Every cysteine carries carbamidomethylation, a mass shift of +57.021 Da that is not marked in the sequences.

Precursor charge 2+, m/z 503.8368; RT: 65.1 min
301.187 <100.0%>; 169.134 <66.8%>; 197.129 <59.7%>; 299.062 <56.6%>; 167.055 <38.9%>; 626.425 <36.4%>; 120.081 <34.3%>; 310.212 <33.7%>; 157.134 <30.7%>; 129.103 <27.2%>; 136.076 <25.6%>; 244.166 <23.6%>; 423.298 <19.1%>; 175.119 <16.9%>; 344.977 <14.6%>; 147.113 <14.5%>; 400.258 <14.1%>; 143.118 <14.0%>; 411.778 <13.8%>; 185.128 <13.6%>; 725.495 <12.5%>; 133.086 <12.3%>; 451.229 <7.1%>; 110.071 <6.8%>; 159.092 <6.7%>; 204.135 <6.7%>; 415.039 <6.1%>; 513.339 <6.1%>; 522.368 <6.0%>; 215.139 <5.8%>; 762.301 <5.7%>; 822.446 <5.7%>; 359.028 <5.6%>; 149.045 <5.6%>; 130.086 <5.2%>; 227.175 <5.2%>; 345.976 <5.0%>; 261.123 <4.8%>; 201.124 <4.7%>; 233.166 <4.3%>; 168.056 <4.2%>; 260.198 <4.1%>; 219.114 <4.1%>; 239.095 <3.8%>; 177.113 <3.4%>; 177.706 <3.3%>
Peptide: IAPVIIVPGK - almost certain, 99%
Modifications: none; Precursor mass error: +0.4 ppm; Share of listed intensity explained: 42%; Cleavages seen: 8 of 9; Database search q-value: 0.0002; Taxon: Solanum lycopersicum
Matched peaks: y1 = 147.11 | y2 = 204.14 | y3 = 301.19 | y4 = 400.26 | y5 = 513.34 | y6 = 626.43 | y7 = 725.50 | y8++ = 411.78 | b2 = 185.13 | y1-H2O = 129.10 | y1-NH3 = 130.09 | a2 = 157.13 | internal PVI = 310.21 | internal PVII = 423.30 | internal PVIIV = 522.37

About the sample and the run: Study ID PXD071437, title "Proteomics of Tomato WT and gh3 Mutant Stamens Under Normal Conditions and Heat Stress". The sample was sourced from Solanum lycopersicum. The proteins had been digested by trypsin. Note that the instrument was Q Exactive.